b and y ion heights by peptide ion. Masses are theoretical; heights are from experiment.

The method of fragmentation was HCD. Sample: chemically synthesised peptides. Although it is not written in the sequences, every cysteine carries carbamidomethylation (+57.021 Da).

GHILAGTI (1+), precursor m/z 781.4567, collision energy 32
195.0876 83 = b2; 308.1717 100 = b3; 421.2558 24 = b4; 492.2929 16 = b5; 549.3143 4 = b6
650.3621 6 = b7

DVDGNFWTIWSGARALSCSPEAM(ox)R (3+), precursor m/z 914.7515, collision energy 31
175.1190 49 = y1; 215.1026 55 = b2; 501.1940 24 = b5; 619.2868 25 = y5; 648.2624 65 = b6
711.3348 73 = y13++; 754.8508 75 = y14++; 847.8905 91 = y15++; 904.4326 77 = y16++; 954.9564 100 = y17++
1047.9961 79 = y18++

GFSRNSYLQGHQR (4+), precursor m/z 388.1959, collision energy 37
175.1190 75 = y1; 205.0972 6 = b2; 220.6219 21 = y3++; 249.1326 14 = y4++; 281.6403 14 = b5++
303.1775 48 = y2; 440.2365 33 = y3; 497.2579 100 = y4; 625.3165 72 = y5; 738.4006 21 = y6

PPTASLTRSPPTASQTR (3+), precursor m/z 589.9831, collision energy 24
175.1190 4 = y1; 195.1128 8 = b2; 296.1605 3 = b3; 412.7349 11 = b8++; 429.2274 8 = y8++
454.2296 3 = b5; 456.2509 16 = b9++; 472.7434 3 = y9++; 491.2572 3 = y4; 601.3178 8 = y11++
639.3461 3 = b13++; 657.8599 5 = y12++; 701.3759 24 = y13++; 736.8944 25 = y14++; 760.3948 7 = y7
787.4183 56 = y15++; 797.4152 6 = b16++; 835.9446 100 = y16++; 857.4476 9 = y8; 944.4796 4 = y9

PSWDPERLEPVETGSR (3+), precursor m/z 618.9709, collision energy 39
175.1190 17 = y1; 185.0921 16 = b2; 262.1510 1 = y2; 319.1725 3 = y3; 371.1714 1 = b3
373.1956 1 = y7++; 420.2201 14 = y4; 486.1983 5 = b4; 549.2627 6 = y5; 555.7643 1 = b9++
572.3094 9 = y10++; 636.8307 1 = y11++; 648.3311 3 = y6; 685.3572 100 = y12++; 742.8706 4 = y13++
745.3839 22 = y7; 835.9103 9 = y14++; 874.4265 5 = y8; 879.4263 22 = y15++; 987.5106 5 = y9
1110.5215 1 = b9

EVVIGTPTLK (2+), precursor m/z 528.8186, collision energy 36
147.1128 7 = y1; 229.1183 77 = b2; 260.1969 18 = y2; 328.1867 15 = b3; 361.2445 6 = y3
365.2289 1 = y7++; 458.2973 93 = y4; 498.2922 1 = b5; 559.3450 12 = y5; 616.3665 100 = y6
729.4505 61 = y7; 828.5189 33 = y8; 927.5873 1 = y9

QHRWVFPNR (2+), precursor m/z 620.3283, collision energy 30
175.1190 100 = y1; 386.2146 17 = y3; 533.2725 14 = b8++; 533.2831 14 = y4; 707.3736 12 = b5
818.4308 39 = y6; 854.4420 41 = b6; 1065.5377 33 = b8

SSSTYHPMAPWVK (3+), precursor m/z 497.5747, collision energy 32
147.1128 21 = y1; 175.0713 30 = b2; 246.1812 14 = y2; 265.1603 1 = y4++; 414.7255 22 = y7++
432.2605 3 = y3; 483.2549 23 = y8++; 529.3133 25 = y4; 564.7866 8 = y9++; 600.3504 12 = y5
615.3104 14 = y10++; 658.8264 53 = y11++; 663.2733 1 = b6; 702.3425 18 = y12++; 731.3909 10 = y6
760.3260 1 = b7; 828.4437 100 = y7; 962.4036 1 = b9; 965.5026 8 = y8; 1128.5659 2 = y9

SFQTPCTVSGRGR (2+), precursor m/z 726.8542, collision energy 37
175.1190 78 = y1; 232.1404 12 = y2; 235.1077 40 = b2; 363.1663 34 = b3; 464.2140 17 = b4
495.2509 100 = y9++; 545.7747 29 = y10++; 609.8040 21 = y11++; 892.4418 10 = y8; 989.4945 67 = y9
1090.5422 15 = y10

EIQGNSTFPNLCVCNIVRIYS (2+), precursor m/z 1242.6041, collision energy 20
371.1925 6 = b3; 538.2984 35 = y4; 542.2569 8 = b5; 629.2889 10 = b6; 637.3668 14 = y5
730.3366 8 = b7; 750.4509 4 = y6; 804.4053 4 = y13++; 864.4938 6 = y7; 877.4050 39 = b8
1024.5244 18 = y8; 1052.0092 24 = b18++; 1057.5115 20 = y18++; 1088.5007 4 = b10; 1108.5511 54 = b19++
1121.5408 40 = y19++; 1123.5929 15 = y9; 1190.0829 53 = b20++; 1201.5848 15 = b11; 1283.6235 24 = y10
1361.6155 4 = b12; 1396.7075 7 = y11; 1460.6838 7 = b13; 1607.8032 100 = y13; 1754.8717 16 = y14
1847.8414 3 = b16; 1855.9193 7 = y15; 1942.9514 8 = y16; 1946.9099 6 = b17

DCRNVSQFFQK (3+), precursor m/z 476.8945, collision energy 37
147.1128 28 = y1; 216.5866 2 = b3++; 273.6081 11 = b4++; 275.1714 20 = y2; 276.0649 9 = b2
323.1423 10 = b5++; 366.6583 7 = b6++; 422.2398 34 = y3; 432.1660 34 = b3; 546.2089 100 = b4
569.3082 37 = y4; 645.2773 28 = b5; 732.3093 10 = b6; 784.3988 17 = y6; 860.3679 9 = b7